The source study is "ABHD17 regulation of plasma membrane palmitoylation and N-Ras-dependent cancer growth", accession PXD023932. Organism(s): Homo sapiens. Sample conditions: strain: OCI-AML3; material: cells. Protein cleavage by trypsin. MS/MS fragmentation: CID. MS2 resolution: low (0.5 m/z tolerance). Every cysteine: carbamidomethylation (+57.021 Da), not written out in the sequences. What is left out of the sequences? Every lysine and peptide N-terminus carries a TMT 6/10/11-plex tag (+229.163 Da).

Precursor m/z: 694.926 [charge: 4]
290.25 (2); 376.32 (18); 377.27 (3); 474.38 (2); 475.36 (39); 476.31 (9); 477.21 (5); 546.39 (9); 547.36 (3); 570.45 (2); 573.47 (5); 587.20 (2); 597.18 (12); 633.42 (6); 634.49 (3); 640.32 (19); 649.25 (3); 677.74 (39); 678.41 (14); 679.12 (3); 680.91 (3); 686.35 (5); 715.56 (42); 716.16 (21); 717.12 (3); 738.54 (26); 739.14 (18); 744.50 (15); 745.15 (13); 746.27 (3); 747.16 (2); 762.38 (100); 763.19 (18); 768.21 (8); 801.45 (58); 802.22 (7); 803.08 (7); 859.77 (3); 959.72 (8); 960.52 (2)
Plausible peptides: {"YKGESVQGALILAELLSAVK": "high"}
Calculated mass: 2775.6719 Da | Matched intensity: 19% | Bond coverage: 6 of 19 | Protein match: Transmembrane protein 87A (TMEM87A, Q8NBN3) | Protein positions: 285-304
Peak annotations:
| m/z | ion |
|---|---|
| 376.32 | y1 |
| 377.27 | y1 M+1 |
| 475.36 | y2 |
| 476.31 | y2 M+1 |
| 546.39 | y3 |
| 547.36 | y3 M+1 |
| 633.42 | y4 |
| 634.49 | y4 M+1 |
| 803.08 | b11(2+) |
| 959.72 | b14(2+) |